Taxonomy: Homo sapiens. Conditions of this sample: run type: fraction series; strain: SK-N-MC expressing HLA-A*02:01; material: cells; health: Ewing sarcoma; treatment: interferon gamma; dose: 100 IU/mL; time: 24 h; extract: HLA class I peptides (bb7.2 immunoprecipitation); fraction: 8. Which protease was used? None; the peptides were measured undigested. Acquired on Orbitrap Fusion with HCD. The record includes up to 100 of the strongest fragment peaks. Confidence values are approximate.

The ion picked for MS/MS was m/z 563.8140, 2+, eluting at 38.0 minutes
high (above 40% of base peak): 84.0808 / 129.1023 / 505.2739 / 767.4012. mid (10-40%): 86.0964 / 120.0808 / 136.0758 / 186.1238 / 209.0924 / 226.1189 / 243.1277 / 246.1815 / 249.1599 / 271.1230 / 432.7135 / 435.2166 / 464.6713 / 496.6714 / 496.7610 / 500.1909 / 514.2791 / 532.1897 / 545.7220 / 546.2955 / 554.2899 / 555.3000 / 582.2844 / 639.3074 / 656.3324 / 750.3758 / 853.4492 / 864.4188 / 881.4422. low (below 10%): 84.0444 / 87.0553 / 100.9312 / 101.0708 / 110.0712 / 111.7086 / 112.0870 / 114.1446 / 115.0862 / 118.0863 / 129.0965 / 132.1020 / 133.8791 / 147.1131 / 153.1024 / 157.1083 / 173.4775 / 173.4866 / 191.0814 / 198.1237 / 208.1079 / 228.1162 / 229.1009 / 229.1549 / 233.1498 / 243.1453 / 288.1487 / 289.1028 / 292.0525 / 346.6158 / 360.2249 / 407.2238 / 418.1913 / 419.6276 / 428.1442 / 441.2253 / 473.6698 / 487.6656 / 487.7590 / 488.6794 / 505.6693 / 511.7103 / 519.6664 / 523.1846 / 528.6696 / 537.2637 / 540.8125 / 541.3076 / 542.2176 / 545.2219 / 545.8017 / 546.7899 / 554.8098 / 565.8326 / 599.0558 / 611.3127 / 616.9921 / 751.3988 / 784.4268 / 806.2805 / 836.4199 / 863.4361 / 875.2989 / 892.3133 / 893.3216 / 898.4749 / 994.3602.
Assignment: RMFFGKNKV
Posterior probability: 99%
Close rivals: none in contention
Formula: C52H83N15O11S
Precursor error: +1.5 ppm
Cleavages seen: 7 of 8
Order taken from the database: R1-M2
Peak identities: y1 118.0863; y2 246.1815; y3 360.2249; b2 288.1487; b3 435.2166; b4 582.2844; b5 639.3074; b6 767.4012; b7 881.4422; b7(2+) 441.2253; b8(2+) 505.2739; y2-17 229.1549; b2-17 271.1230; b3-17 418.1913; b6-17 750.3758; b7-18 863.4361; b7-17 864.4188; b7-17(2+) 432.7135; b8-17(2+) 496.7610; a3 407.2238; a4 554.2899; a5 611.3127; a7 853.4492; prec-18(2+) 554.8098; prec-17(2+) 555.3000; K-17 immonium 84.0808; N immonium 87.0553; R-17 immonium 112.0870; F immonium 120.0808